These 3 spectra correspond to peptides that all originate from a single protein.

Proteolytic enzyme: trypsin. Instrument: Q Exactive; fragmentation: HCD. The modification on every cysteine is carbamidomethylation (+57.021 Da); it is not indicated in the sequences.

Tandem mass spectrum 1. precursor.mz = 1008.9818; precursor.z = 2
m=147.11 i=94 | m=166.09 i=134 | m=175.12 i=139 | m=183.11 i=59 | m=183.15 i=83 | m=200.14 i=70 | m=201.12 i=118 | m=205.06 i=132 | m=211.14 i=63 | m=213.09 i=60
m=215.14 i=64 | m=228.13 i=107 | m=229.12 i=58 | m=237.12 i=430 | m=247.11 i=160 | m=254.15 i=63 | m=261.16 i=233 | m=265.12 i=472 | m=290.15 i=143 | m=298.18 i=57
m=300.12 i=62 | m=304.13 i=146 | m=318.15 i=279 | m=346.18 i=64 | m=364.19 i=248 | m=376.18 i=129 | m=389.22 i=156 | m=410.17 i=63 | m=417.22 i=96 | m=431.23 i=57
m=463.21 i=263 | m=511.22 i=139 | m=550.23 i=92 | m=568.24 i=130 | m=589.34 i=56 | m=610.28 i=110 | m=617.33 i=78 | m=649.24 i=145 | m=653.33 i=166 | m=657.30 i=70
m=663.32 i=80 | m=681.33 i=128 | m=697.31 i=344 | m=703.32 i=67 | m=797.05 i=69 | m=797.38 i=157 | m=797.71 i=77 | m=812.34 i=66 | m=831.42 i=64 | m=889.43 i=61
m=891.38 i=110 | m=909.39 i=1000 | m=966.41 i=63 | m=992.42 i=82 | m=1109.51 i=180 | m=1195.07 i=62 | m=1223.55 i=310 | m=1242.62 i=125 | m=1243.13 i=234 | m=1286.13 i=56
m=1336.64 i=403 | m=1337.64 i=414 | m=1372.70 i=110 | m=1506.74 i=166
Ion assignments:
147.11  y1+
261.16  y3+
376.18  y4+
463.21  y5+
610.28  y6+
697.31  y7+
812.34  y8+
909.39  y9+
1109.51  y11+
1223.55  y12+
1336.64  y13+
1506.74  y15+
265.12  b2+
364.19  b3+
511.22  b4+
568.24  b5+
681.33  b6+
891.38  y9-H2O+
992.42  y10-H2O+
247.11  b2-H2O+
346.18  b3-H2O+
550.23  b5-H2O+
617.33  b6-CH4SO+
663.32  b6-H2O+
237.12  a2+
653.33  a6+
183.11  internal VT-H2O
200.14  internal LN-CO
201.12  internal VT
205.06  internal M(+15.99)G
213.09  internal PD
228.13  internal LN
298.18  internal VTP
300.12  internal PDS
304.13  internal VM(+15.99)G
318.15  internal M(+15.99)GI
410.17  internal YVM(+15.99)
417.22  internal VM(+15.99)GI
431.23  internal M(+15.99)GIL
649.24  internal PDSFSD
1337.64  y13+ iso1
Suggested sequence: TYVM(+15.99)GILNVTPDSFSDGGK (prob. 0.99)

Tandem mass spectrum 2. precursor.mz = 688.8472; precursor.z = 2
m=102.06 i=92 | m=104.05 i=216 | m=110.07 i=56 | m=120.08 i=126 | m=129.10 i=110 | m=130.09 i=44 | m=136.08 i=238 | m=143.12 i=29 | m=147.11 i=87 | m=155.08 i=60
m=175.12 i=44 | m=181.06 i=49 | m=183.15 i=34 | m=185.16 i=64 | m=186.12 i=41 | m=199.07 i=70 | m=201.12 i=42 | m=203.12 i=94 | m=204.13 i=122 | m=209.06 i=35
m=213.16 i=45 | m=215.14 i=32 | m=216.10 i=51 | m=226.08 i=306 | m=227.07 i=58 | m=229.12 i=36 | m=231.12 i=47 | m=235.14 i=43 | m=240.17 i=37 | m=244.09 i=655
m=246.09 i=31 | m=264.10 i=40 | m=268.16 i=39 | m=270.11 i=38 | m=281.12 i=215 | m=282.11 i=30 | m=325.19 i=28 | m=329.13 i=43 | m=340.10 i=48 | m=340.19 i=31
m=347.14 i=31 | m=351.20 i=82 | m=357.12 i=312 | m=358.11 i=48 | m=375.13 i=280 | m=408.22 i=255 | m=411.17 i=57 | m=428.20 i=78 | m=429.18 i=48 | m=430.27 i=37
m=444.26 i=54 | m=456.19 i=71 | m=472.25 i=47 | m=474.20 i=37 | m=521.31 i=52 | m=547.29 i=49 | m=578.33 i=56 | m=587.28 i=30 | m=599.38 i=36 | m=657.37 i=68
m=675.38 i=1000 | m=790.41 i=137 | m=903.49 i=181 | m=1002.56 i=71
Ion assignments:
147.11  y1+
204.13  y2+
351.20  y3+
408.22  y4+
521.31  y5+
578.33  y6+
675.38  y7+
790.41  y8+
903.49  y9+
1002.56  y10+
244.09  b2+
375.13  b3+
474.20  b4+
587.28  b5+
129.10  y1-H2O+
130.09  y1-NH3+
186.12  y2-H2O+
226.08  b2-H2O+
227.07  b2-NH3+
357.12  b3-H2O+
358.11  b3-NH3+
456.19  b4-H2O+
102.06  a1+
216.10  a2+
347.14  a3+
155.08  internal PG
185.16  internal VI-CO
201.12  internal ID-CO
203.12  internal MV-CO
213.16  internal VI
229.12  internal ID
231.12  internal MV
246.09  internal NM
268.16  internal PGI
270.11  internal DPG
325.19  internal PGIG
472.25  internal PGIGF
104.05  imm(M)
120.08  imm(F)
Suggested sequence: ENMVIDPGIGFGK (prob. 0.99)

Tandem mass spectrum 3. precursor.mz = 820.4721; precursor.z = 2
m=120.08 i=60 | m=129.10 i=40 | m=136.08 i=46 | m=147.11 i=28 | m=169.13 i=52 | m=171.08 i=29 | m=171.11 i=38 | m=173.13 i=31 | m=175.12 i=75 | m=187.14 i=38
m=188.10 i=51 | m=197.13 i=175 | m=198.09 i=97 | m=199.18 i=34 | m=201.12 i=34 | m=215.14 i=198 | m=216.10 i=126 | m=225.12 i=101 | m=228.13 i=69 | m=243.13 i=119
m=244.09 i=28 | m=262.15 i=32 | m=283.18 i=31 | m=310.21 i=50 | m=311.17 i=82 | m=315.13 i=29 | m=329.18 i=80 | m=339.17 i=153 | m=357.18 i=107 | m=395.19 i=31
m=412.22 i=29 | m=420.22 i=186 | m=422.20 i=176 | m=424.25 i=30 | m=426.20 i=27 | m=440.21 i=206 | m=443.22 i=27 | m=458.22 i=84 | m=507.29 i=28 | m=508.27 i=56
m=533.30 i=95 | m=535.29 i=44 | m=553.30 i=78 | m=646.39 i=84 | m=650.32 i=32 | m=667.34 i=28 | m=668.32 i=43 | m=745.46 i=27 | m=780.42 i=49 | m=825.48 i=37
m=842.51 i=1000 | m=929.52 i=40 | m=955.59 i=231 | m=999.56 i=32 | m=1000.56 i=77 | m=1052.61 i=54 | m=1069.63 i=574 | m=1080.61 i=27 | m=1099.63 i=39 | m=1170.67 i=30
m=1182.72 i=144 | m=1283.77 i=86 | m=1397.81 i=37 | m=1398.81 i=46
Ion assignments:
175.12  y1+
262.15  y2+
420.22  y4+
533.30  y5+
646.39  y6+
745.46  y7+
842.51  y8+
955.59  y9+
1069.63  y10+
1182.72  y11+
1283.77  y12+
1397.81  y13+
243.13  b2+
357.18  b3+
458.22  b4+
825.48  y8-NH3+
1052.61  y10-NH3+
225.12  b2-H2O+
339.17  b3-H2O+
440.21  b4-H2O+
553.30  b5-H2O+
667.34  b6-H2O+
668.32  b6-NH3+
780.42  b7-H2O+
215.14  a2+
329.18  a3+
169.13  internal PV-CO
171.11  internal LG
188.10  internal NT-CO
197.13  internal PV
198.09  internal NT-H2O
216.10  internal NT
228.13  internal LN
310.21  internal LPV
424.25  internal NLPV
443.22  internal NTLN
1398.81  y13+ iso1
Suggested sequence: ELNTLNLPVLLGTSR (prob. 0.99)

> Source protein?
Dihydropteroate synthase (Cthe_2581, A3DIK2, Acetivibrio thermocellus).

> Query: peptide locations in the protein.
TYVMGILNVTPDSFSDGGK (139-157), ENMVIDPGIGFGK (298-310), ELNTLNLPVLLGTSR (324-338).

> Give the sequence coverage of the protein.
47 of its 393 residues (12%).